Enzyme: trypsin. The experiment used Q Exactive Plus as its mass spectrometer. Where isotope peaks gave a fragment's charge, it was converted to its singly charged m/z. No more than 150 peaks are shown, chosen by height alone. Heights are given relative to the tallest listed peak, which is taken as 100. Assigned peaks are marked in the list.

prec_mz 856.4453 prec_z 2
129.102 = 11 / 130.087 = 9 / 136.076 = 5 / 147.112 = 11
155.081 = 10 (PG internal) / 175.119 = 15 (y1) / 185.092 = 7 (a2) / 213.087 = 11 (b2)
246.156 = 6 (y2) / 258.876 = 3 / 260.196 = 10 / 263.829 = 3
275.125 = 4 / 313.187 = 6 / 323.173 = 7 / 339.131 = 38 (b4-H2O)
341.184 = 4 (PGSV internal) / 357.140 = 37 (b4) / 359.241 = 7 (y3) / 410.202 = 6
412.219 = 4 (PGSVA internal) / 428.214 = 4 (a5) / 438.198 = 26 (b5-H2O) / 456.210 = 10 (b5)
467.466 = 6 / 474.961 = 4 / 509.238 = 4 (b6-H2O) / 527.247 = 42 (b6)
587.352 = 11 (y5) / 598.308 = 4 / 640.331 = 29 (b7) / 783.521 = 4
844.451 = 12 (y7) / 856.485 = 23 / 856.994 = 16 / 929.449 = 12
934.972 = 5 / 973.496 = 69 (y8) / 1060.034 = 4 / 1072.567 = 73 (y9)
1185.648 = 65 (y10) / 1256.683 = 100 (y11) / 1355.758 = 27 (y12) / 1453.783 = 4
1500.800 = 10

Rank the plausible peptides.
DPGSVALVEQELDIAR, near certain, 99%

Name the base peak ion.
The signal at m/z 1256.683 corresponds to y11, namely the last 11 residues (ALVEQELDIAR), charge 1+.